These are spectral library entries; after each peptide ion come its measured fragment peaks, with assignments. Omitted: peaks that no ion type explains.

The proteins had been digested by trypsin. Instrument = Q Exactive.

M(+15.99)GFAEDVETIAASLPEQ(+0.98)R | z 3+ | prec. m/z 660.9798
173.13 29 internal SL-CO
175.12 49 y1
187.14 19 internal TI-CO
201.12 46 internal SL
205.06 11 b2
213.09 18 internal ET-H2O
215.14 11 internal TI
227.10 10 internal PE
229.12 24 internal VE
231.10 10 internal ET
304.16 28 y2
324.14 5 a3
352.13 15 b3
356.14 4 internal PEQ(+0.98)
423.17 3 b4
513.23 23 y4-NH3
530.26 90 y4
552.21 11 b5
643.34 18 y5
667.24 29 b6
730.37 68 y6
738.31 5 a7
766.30 28 b7
801.41 89 y7
872.44 100 y8
895.35 19 b8
978.39 52 b9-H2O
985.53 14 y9
996.40 25 b9
1086.57 6 y10
Conf.: high

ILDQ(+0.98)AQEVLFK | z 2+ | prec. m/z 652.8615
130.09 47 y1-NH3
147.11 66 y1
199.18 100 a2
227.17 31 b2
316.11 7 internal DQ(+0.98)A
342.20 17 b3
357.18 8 internal QEV
407.26 28 y3
506.33 7 y4
635.37 17 y5
763.43 20 y6
834.47 26 y7
945.50 6 y8-H2O
963.51 18 y8
1078.54 79 y9
1191.62 21 y10
Conf.: high